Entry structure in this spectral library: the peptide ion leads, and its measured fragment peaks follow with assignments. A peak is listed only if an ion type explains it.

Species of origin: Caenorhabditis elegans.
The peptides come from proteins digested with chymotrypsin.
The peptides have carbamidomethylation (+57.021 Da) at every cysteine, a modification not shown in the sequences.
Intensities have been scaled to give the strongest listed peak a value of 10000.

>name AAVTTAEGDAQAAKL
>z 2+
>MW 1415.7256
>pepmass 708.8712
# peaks
peak 973.4985 I=10000 [y10];
peak 902.4613 I=9211 [y9];
peak 1175.5940 I=8289 [y12];
peak 1074.5444 I=8216 [y11];
peak 260.1977 I=8016 [y2];
peak 773.4182 I=7995 [y8];
peak 242.1505 I=6805 [b3];
peak 601.3693 I=6205 [y6];
peak 143.0818 I=5916 [b2];
peak 402.2726 I=4645 [y4];
peak 200.1034 I=4637 [int. AQ];
peak 185.0924 I=4311 [int. TT-H2O];
peak 200.1397 I=4195 [int. AK];
peak 343.1987 I=3992 [b4];
peak 331.2346 I=3053 [y3];
peak 271.1407 I=2597 [int. AQA];
peak 325.1877 I=2439 [b4-H2O];
peak 426.2361 I=2121 [b5-H2O];
peak 203.1031 I=2101 [int. TT];
peak 173.0924 I=2026 [int. TA];
peak 315.1305 I=1868 [int. DAQ];
peak 372.1534 I=1771 [int. GDAQ];
peak 175.1081 I=1741 [int. TT-CO];
peak 530.3318 I=1682 [y5];
peak 513.3046 I=1564 [y5-NH3];
peak 884.4478 I=1538 [y9-H2O];
peak 244.0935 I=1533 [int. GDA];
peak 373.1364 I=1214 [int. AEGD]
Confidence in the match: 0.99

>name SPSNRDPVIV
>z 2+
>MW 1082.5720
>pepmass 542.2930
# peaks
peak 825.4222 I=10000 [a8];
peak 853.4173 I=8784 [b8];
peak 657.2960 I=3472 [b6];
peak 754.3486 I=2771 [b7];
peak 231.1705 I=1908 [y2];
peak 938.5065 I=1105 [a9];
peak 570.2636 I=1095 [int. PSNRD];
peak 899.4951 I=757 [y8];
peak 966.5001 I=698 [b9];
peak 157.0971 I=692 [a2];
peak 639.2855 I=593 [b6-H2O];
peak 667.3167 I=587 [int. PSNRDP];
peak 736.3379 I=551 [b7-H2O];
peak 185.0921 I=496 [b2];
peak 835.4058 I=484 [b8-H2O];
peak 118.0860 I=423 [y1];
peak 473.2108 I=349 [int. SNRD];
peak 169.1336 I=326 [int. PV-CO];
peak 455.2386 I=286 [int. PSNR];
peak 726.3530 I=243 [a7];
peak 197.1286 I=236 [int. PV];
peak 320.1463 I=165 [b6-H2O^2+];
peak 812.4637 I=134 [y7];
peak 262.6327 I=124 [b5-H2O^2+];
peak 312.1562 I=104 [int. DPV]
Confidence in the match: 0.99

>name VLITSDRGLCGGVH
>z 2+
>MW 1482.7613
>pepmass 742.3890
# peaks
peak 1300.7058 I=10000 [a13];
peak 156.0770 I=9478 [y1];
peak 1158.5354 I=4673 [y11];
peak 1271.6190 I=4319 [y12];
peak 213.1602 I=3335 [b2];
peak 1229.6338 I=3252 [b12];
peak 1328.7002 I=3059 [b13];
peak 185.1652 I=3020 [a2];
peak 1384.7048 I=1576 [y13];
peak 1201.6382 I=1569 [a12];
peak 1057.4865 I=1440 [y10];
peak 855.4284 I=1090 [y8];
peak 255.1458 I=736 [y2];
peak 369.1893 I=623 [y4];
peak 927.5657 I=579 [a9];
peak 955.5598 I=564 [b9];
peak 529.2207 I=495 [y5];
peak 1087.5935 I=420 [a10];
peak 1253.6099 I=419 [y12-H2O];
peak 1115.5892 I=404 [b10];
peak 785.4545 I=382 [b7];
peak 1172.6124 I=376 [b11];
peak 699.3260 I=373 [y7];
peak 970.4552 I=351 [y9];
peak 312.1675 I=330 [y3];
peak 1140.5233 I=288 [y11-H2O];
peak 215.1394 I=286 [int. IT];
peak 199.1811 I=282 [int. LI-CO];
peak 326.2448 I=256 [b3];
peak 237.1348 I=212 [y2-H2O];
peak 1040.4647 I=211 [y10-NH3];
peak 1144.6162 I=211 [a11];
peak 838.4023 I=195 [y8-NH3];
peak 275.0819 I=193 [int. CGG];
peak 683.8511 I=181 [y13-H2O^2+];
peak 1211.6134 I=163 [b12-H2O];
peak 227.1762 I=161 [int. LI];
peak 842.4764 I=157 [b8];
peak 187.1447 I=153 [int. IT-CO];
peak 427.2926 I=135 [b4]
Confidence in the match: 0.99